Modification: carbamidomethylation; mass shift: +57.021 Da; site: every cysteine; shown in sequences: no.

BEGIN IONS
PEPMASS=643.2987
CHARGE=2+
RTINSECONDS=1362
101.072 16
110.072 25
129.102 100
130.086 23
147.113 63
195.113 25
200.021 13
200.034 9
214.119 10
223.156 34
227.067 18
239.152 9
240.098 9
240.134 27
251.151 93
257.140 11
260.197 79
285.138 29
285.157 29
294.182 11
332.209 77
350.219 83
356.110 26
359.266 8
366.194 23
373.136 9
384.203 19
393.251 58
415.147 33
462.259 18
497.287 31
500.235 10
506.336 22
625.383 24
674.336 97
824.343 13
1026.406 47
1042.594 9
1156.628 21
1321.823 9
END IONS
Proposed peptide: (pyro)-QDEQKPDSDIK
How sure: 99%
Formula: C53H84N14O23 | Mass error: -0.4 ppm | Matched intensity: 43% | Backbone bonds with an ion: 6 of 10 | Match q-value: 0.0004
Peak assignments:
ion	m/z
y1-H2O	129.102
y6	674.336
y2	260.197
y1	147.113
b9	1026.406
internal PDSD	415.147
b3	356.110
y1-NH3	130.086
b2	227.067
y4	462.259
Imm-Q	101.072
b7	824.343
internal DEQ	373.136

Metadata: Experimental condition: organism: Treponema phagedenis; material: cell pellet. Peptides were generated by digestion with trypsin. The peptides were measured on Q Exactive.